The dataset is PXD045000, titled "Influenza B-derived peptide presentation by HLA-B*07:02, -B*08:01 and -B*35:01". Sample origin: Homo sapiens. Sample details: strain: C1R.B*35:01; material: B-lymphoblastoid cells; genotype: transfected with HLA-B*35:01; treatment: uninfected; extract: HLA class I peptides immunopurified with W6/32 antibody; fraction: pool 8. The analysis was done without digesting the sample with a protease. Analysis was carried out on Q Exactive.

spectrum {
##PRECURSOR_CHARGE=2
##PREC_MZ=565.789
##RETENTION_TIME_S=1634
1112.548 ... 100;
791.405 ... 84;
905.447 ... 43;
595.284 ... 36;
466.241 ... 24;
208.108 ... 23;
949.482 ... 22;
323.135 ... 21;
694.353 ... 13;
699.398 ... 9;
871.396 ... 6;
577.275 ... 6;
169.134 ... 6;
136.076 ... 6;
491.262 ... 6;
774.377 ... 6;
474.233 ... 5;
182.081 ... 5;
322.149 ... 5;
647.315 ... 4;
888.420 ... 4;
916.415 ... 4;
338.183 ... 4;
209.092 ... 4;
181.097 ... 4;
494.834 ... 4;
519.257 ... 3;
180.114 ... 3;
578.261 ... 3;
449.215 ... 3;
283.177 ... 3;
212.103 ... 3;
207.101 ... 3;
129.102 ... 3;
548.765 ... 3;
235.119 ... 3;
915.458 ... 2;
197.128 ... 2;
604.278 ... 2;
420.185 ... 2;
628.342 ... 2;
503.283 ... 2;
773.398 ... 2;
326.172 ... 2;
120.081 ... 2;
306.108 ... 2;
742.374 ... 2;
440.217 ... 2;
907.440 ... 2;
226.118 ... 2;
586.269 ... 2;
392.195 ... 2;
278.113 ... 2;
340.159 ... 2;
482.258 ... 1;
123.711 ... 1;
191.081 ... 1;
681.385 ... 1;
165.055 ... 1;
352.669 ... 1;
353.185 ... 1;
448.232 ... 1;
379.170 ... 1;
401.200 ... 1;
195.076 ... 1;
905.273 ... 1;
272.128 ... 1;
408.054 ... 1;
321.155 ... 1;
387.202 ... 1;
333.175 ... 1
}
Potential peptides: {"QPNPVEQRY": "99%"}
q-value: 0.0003
Source protein: Myotubularin (MTM1, Q13496)
Protein's organism: Homo sapiens
Stretches of unproven order: Q1-P2
Assignments: 136.08 (imm. Y), 169.13 (int(PV-28)), 182.08 (y1), 197.13 (int(PV)), 208.11 (b2-18), 209.09 (b2-17), 212.10 (int(PN)), 226.12 (b2), 321.16 (y2-17), 322.15 (b3-18), 323.14 (b3-17), 326.17 (int(PVE)), 338.18 (y2), 340.16 (b3), 387.20 (y6-18^2), 420.19 (b4-17), 440.22 (int(NPVE)), 448.23 (y3-18), 449.22 (y3-17), 466.24 (y3), 519.26 (b5-17), 577.28 (y4-18), 578.26 (y4-17), 595.28 (y4), 647.32 (b6-18), 694.35 (y5), 773.40 (y6-18), 774.38 (y6-17), 791.41 (y6), 888.42 (y7-17), 905.45 (y7), 949.48 (b8)